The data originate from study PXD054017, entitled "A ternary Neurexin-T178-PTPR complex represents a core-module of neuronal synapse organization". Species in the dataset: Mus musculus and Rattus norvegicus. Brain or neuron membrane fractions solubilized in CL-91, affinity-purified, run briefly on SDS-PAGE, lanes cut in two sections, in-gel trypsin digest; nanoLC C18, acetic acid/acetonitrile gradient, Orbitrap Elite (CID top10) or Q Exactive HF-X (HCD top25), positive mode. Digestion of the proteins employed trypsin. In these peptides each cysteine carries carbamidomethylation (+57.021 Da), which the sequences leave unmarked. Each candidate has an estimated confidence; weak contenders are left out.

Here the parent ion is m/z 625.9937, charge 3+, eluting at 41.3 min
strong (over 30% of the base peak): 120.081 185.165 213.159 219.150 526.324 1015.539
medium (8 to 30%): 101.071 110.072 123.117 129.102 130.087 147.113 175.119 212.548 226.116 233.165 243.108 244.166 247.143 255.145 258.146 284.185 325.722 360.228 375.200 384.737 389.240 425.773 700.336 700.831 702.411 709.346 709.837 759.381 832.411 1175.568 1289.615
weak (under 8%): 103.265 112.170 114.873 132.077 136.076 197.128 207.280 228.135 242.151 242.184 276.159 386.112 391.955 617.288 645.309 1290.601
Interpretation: VIFVQNCPDTANKLEK
Estimated probability: 99%
PTMs: only the fixed ones
Chemical formula: C82H134N22O26S
Explained intensity: 63%
Cleavages seen: 10 of 15
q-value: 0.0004
Residues whose order the peaks leave open: V1-I2, P8-T10, A11-K13
Annotation:
185.165 a2
1015.539 y9
120.081 imm. F
213.159 b2
219.150 internal FV-28
700.831 y12-17^2+
129.102 y1-18
147.113 y1
101.071 imm. Q
243.108 internal QN
700.336 y12-18^2+
1289.615 y11
1175.568 y10
389.240 y3
247.143 internal FV
375.200 internal FVQ
702.411 y6
709.346 y12^2+
832.411 y14^2+
258.146 y2-18
360.228 b3
130.087 y1-17
228.135 internal VQ
645.309 y11^2+
276.159 y2
242.184 internal KL